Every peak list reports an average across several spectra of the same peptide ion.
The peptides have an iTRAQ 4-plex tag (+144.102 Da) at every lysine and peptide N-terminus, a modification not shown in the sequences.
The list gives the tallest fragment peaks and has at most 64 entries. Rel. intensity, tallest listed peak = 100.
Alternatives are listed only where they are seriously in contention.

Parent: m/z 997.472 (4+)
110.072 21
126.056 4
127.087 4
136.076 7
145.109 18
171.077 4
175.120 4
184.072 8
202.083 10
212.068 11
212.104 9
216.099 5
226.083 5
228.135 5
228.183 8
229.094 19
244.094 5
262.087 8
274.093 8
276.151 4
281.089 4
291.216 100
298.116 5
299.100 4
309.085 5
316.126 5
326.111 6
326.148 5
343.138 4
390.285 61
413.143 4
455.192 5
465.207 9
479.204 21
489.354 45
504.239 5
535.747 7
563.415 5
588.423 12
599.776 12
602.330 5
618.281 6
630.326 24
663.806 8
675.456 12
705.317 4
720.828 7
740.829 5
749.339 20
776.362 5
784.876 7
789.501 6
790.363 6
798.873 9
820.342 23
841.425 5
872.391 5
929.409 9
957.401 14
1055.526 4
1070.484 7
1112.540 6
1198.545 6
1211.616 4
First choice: MNNNSDHLQQNGVM(+15.99)NLNSNNVENNNNNNSVVVK
Estimated confidence: 99%
Other contenders: none
Chemical formula: C153[13C]6H260N54[15N]2O60S2
Share of listed intensity explained: 76%
Protein's organism: Plasmodium falciparum
Order taken from the database: L16-N27
Identified fragments:
110.072 21 imm H
126.056 4 ?
127.087 4 ?
136.076 7 ?
145.109 18 whole tag
171.077 4 ?
175.120 4 ?
184.072 8 NS-H2O internal
202.083 10 NS internal
212.068 11 ?
212.104 9 ?
216.099 5 EN-CO internal
226.083 5 EN-H2O internal
228.135 5 NL internal
228.183 8 ?
229.094 19 NN internal
244.094 5 EN internal
262.087 8 M(+15.99)N internal
274.093 8 ?
276.151 4 b1
281.089 4 ?
291.216 100 y1
298.116 5 NNS-H2O internal
299.100 4 ?
309.085 5 ?
316.126 5 NNS internal
326.111 6 ?
326.148 5 ?
343.138 4 NNN internal
390.285 61 y2
413.143 4 ?
455.192 5 ?
465.207 9 ?
479.204 21 b7++
489.354 45 y3
504.239 5 b3
535.747 7 b8++
563.415 5 ?
588.423 12 y4
599.776 12 b9++
602.330 5 ?
618.281 6 b4
630.326 24 ?
663.806 8 b10++
675.456 12 y5
705.317 4 b5
720.828 7 b11++
740.829 5 b12-NH3++
749.339 20 b12++
776.362 5 ?
784.876 7 ?
789.501 6 y6
790.363 6 b13-NH3++
798.873 9 b13++
820.342 23 b6
841.425 5 ?
872.391 5 b14++
929.409 9 b15++
957.401 14 b7
1055.526 4 ?
1070.484 7 b8
1112.540 6 ?
1198.545 6 b9
1211.616 4 ?

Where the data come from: The sample was obtained from Plasmodium falciparum. Ion dissociation was performed by HCD.